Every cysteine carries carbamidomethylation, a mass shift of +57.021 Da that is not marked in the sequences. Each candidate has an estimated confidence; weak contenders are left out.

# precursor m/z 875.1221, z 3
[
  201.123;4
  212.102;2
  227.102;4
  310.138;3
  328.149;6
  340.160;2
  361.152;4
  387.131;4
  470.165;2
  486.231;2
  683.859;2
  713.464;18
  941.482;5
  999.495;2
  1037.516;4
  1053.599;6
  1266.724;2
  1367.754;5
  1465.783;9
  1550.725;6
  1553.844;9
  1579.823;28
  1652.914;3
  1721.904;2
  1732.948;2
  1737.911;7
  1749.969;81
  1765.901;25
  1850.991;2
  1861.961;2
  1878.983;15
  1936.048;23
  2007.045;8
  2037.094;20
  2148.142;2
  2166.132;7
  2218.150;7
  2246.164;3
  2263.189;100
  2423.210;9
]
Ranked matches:
  SLCPETWPVWTGRPQDGVAVLVR, firm, 99%
Mods: only the fixed ones; Molecular formula: C118H183N33O33S; Monoisotopic mass: 2622.3377 Da; Mass error: +2.6 ppm; Bonds covered: 11 of 22; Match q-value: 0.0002; Taxon: Rattus norvegicus; Observed mass: 2622.344 Da; Residues the ladder does not order: S1-L2, W10-T11, G12-R13, P14-D16, G17-R23
Annotation: b2 = 201.123; internal PE = 227.102; internal PET-H2O = 310.138; internal PET = 328.149; b3 = 361.152; internal CPE = 387.131; y7 = 713.464; y10 = 1053.599; y12 = 1266.724; y14 = 1553.844; y15 = 1652.914; y16-NH3 = 1732.948; y16 = 1749.969; y17 = 1936.048; y18 = 2037.094; y19-H2O = 2148.142; y19 = 2166.132; y20-NH3 = 2246.164; y20 = 2263.189; y21 = 2423.210

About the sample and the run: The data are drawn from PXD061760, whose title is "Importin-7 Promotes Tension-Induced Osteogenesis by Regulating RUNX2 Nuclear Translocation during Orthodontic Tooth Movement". Sample origin: Rattus norvegicus. The sample: material: bone marrow mesenchymal stem cells (lysate); pull-down: anti-IPO7 antibody; extract: immunoprecipitate. The digestion used trypsin. These spectra were measured on Q Exactive. Charge deconvolution was applied to those fragments whose charge was readable.